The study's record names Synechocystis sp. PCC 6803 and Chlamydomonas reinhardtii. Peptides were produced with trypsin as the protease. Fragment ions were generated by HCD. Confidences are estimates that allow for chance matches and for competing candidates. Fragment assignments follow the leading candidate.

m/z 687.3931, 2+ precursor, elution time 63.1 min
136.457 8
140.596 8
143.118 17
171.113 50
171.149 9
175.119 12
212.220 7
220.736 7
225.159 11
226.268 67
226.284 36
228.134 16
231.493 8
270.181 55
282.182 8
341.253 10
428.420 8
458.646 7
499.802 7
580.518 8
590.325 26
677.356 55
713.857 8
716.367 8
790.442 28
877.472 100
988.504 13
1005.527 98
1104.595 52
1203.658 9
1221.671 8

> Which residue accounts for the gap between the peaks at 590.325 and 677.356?
A difference of 87.031 is observed; it matches serine (S), residue mass 87.032.

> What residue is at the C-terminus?
R, arginine.

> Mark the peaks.
a2: 143.118
b2: 171.113
y1: 175.119
VQ internal: 228.134
b3: 270.181
y6: 590.325
y7: 677.356
y8: 790.442
y9: 877.472
y10-NH3: 988.504
y10: 1005.527
y11: 1104.595
y12: 1203.658

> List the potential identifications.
{"VAVVQSLSGTGSLR": "very strong"}